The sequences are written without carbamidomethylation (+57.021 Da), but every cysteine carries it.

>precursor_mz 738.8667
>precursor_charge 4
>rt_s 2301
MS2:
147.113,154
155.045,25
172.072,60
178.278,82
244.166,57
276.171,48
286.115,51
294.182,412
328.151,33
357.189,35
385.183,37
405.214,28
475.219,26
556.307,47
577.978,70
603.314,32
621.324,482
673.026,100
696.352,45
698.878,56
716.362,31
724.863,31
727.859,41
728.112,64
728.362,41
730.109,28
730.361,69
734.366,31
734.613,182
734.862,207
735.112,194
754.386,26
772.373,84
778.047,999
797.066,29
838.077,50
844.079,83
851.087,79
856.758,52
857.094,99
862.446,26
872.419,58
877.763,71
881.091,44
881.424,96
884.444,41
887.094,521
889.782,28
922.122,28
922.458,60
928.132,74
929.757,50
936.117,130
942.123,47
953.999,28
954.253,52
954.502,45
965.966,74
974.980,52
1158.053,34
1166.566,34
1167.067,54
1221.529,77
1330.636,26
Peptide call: GNNVYCLDRECRPRVLTIDPTEFK
Estimated probability: 0.90
PTMs: only the fixed ones
Formula: C126H202N38O40S2
Theoretical neutral mass: 2951.4382 Da
Error: -0.2 ppm
Cleavages seen: 9 of 23
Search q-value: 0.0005
Measured neutral mass: 2951.438 Da
Stretches of unproven order: G1-N2, Y5-D8, R9-E10, C11-D19, P20-T21
Identified fragments:
147.11,y1
155.05,b2-NH3
172.07,b2
276.17,y2-H2O
286.12,b3
294.18,y2
328.15,PTE internal
357.19,a4
385.18,b4
405.21,y3-H2O
475.22,PTEF internal
577.98,y14^3
603.31,y5-H2O
621.32,y5
673.03,y16^3
734.37,parent-H2O^4
734.61,parent-NH3^4
734.86,parent-NH3^4 iso1
735.11,parent-NH3^4 iso2
778.05,b19^3
844.08,b21^3
856.76,y20^3
857.09,y20^3 iso1
887.09,b22^3
889.78,y21^3
936.12,b23^3
1158.05,b19-NH3^2
1166.57,b19^2
1167.07,b19^2 iso1
1221.53,b10

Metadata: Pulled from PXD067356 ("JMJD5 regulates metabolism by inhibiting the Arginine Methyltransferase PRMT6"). Organisms in this study: Homo sapiens and Mus musculus. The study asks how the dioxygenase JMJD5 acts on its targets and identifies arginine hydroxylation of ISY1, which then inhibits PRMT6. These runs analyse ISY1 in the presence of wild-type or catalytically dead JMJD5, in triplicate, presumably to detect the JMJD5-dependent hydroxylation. Experimental condition: genotype: JMJD5 wild type. Proteins were proteolysed with trypsin. Spectra were recorded on Orbitrap Fusion Lumos using HCD fragmentation.